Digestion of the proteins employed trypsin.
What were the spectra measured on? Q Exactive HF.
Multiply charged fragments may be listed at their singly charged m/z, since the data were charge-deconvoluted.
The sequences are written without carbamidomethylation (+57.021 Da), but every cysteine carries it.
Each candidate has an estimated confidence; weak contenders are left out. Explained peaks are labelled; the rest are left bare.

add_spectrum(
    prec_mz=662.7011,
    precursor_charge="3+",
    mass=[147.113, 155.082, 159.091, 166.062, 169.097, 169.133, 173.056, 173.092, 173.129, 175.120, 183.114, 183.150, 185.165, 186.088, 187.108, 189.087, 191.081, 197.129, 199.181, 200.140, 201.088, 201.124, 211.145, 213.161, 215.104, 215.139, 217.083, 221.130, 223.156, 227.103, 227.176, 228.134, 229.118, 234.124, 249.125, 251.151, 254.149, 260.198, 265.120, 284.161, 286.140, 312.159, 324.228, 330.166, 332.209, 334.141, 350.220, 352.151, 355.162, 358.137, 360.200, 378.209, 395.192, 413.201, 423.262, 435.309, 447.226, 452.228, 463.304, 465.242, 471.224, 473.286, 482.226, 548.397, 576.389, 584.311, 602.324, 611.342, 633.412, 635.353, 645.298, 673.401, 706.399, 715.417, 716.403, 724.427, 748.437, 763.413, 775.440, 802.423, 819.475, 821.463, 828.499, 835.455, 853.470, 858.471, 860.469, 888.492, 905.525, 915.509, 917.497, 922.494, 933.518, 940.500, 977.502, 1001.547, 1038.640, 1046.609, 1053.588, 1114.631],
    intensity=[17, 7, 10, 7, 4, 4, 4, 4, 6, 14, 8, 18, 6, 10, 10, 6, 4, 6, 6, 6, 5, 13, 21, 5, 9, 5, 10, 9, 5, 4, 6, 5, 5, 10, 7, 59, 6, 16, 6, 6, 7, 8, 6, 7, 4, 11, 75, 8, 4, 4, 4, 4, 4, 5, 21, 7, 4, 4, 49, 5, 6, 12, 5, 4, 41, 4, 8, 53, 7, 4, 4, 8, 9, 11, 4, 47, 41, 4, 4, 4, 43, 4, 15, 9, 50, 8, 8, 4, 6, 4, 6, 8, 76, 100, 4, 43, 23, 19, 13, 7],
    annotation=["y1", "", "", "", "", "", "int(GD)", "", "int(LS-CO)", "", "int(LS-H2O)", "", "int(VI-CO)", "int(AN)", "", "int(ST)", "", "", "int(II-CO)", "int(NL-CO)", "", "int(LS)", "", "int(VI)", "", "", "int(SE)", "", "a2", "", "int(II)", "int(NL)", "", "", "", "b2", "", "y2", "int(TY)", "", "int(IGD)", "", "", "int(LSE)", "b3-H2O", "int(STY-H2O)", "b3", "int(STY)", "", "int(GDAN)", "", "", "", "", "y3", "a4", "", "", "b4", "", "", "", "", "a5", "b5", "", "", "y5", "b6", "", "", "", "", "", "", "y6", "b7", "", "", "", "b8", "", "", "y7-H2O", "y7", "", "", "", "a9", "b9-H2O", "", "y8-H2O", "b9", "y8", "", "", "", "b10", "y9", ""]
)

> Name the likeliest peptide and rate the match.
{"LHVIIGDANLSEISTYLK": "99%"}

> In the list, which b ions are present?
b2, b3, b4, b5, b6, b7, b8, b9 and b10.

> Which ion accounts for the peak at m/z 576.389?
The signal at m/z 576.389 is annotated b5: the first 5 residues (LHVII), charge 1+.